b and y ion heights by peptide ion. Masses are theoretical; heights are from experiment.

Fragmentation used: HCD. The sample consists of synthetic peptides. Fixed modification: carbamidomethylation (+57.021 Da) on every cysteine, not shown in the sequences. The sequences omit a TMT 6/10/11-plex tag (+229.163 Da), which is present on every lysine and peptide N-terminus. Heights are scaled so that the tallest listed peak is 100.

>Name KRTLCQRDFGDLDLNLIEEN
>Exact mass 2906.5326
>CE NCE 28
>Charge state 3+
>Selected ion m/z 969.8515
peak_mz RA ion
133.061 15 y1
262.103 8 y2
391.146 8 y3
701.429 8 b7^2
758.943 62 b8^2
844.441 15 y7
918.501 100 b11^2
1032.557 69 b13^2
1146.120 15 b15^2
1202.662 31 b16^2
1259.204 31 b17^2
1323.726 23 b18^2

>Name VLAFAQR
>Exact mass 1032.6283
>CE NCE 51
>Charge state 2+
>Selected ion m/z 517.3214
peak_mz RA ion
175.119 83 y1
303.178 8 y2
329.239 80 b1
374.215 8 y3
442.323 94 b2
513.360 100 b3
521.283 5 y4
592.320 7 y5
660.428 16 b4
705.404 7 y6
731.465 2 b5

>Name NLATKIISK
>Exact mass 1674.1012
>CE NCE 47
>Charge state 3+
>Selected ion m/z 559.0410
peak_mz RA ion
344.213 100 b1
376.276 33 y1
457.297 51 b2
463.308 63 y2
493.824 35 b5^2
523.871 5 y5^2
528.334 44 b3
550.366 22 b6^2
574.394 7 y6^2
576.392 42 y3
606.908 7 b7^2
609.913 10 y7^2
629.382 27 b4
650.424 2 b8^2
666.455 6 y8^2
689.476 26 y4
1046.734 2 y5

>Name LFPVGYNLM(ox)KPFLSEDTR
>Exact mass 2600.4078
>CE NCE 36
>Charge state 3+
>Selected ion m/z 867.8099
peak_mz RA ion
175.119 8 y1
276.167 100 y2
343.254 41 b1
391.194 4 y3
490.323 42 b2
520.236 1 y4
587.375 2 b3
607.268 4 y5
686.444 9 b4
720.352 2 y6
743.465 10 b5
791.429 2 y11^2
819.478 4 b10^2
848.451 1 y12^2
906.529 5 b6
958.493 1 y14^2
964.473 25 y8
1008.027 1 y15^2
1020.572 7 b7
1056.553 5 y16^2
1130.088 2 y17^2
1133.656 3 b8
1163.631 4 b16^2
1321.731 3 y9

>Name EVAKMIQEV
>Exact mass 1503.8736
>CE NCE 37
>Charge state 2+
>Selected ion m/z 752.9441
peak_mz RA ion
118.086 4 y1
359.213 57 b1
375.187 3 y3
443.792 46 b4^2
458.281 31 b2
509.312 100 b5^2
529.318 21 b3
565.854 75 b6^2
629.883 83 b7^2
694.405 59 b8^2
886.576 8 b4
976.570 13 y6
1017.617 7 b5
1047.607 11 y7
1130.701 4 b6
1146.675 9 y8
1258.759 1 b7

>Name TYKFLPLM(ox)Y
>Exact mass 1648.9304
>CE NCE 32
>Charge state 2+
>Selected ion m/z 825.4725
peak_mz RA ion
329.117 12 y2
331.218 4 b1
442.201 2 y3
494.281 2 b2
499.807 27 b4^2
539.253 16 y4
556.349 100 b5^2
604.876 15 b6^2
652.337 2 y5
661.418 61 b7^2
734.936 17 b8^2
851.539 12 b3
998.608 28 b4
1111.692 41 b5
1156.664 1 y7
1319.727 1 y8
1321.828 4 b7

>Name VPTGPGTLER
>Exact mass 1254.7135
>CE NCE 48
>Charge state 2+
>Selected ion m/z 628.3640
peak_mz RA ion
175.119 100 y1
304.162 11 y2
329.239 82 b1
336.687 2 y6^2
417.246 7 y3
426.291 2 b2
464.248 1 y9^2
518.293 4 y4
527.339 6 b3
575.315 5 y5
584.361 23 b4
672.367 8 y6
729.389 12 y7
738.435 4 b6
830.437 8 y8
839.482 3 b7
927.489 23 y9

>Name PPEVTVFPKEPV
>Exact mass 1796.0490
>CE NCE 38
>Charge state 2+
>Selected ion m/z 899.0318
peak_mz RA ion
215.139 9 y2
327.223 5 b1
553.318 38 b3
652.387 30 b4
727.445 37 b9^2
753.434 41 b5
791.966 85 b10^2
798.492 100 y5
852.503 47 b6
945.561 35 y6
999.571 51 b7
1044.629 6 y7
1145.677 12 y8
1470.841 8 y11

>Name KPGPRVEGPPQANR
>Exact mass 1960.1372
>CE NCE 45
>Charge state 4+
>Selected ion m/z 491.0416
peak_mz RA ion
175.119 96 y1
289.162 8 y2
293.159 9 y5^2
294.218 42 b1^2
332.224 22 b5^3
341.685 7 y6^2
360.199 22 y3
365.246 6 b6^3
371.255 51 b3^2
408.261 29 b7^3
419.781 4 b4^2
427.268 97 b8^3
459.619 44 b9^3
488.258 20 y4
491.970 6 b10^3
497.832 6 b5^2
534.656 3 b11^3
547.366 3 b6^2
585.310 100 y5
587.428 27 b1
611.887 26 b7^2
639.339 4 y12^2
640.398 53 b8^2
682.363 27 y6
687.865 27 y13^2
739.385 50 y7
868.427 24 y8
967.496 17 y9

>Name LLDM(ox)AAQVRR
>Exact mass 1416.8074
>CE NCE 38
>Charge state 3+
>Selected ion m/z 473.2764
peak_mz RA ion
166.114 2 y2^2
175.119 70 y1
215.648 5 y3^2
279.677 6 y4^2
315.196 17 y5^2
331.220 5 y2
343.254 34 b1
350.714 25 y6^2
424.232 16 y7^2
430.288 11 y3
456.338 28 b2
538.287 2 y9^2
558.347 9 y4
571.365 100 b3
622.355 3 b9^2
629.384 6 y5
700.421 3 y6
718.401 8 b4
789.438 3 b5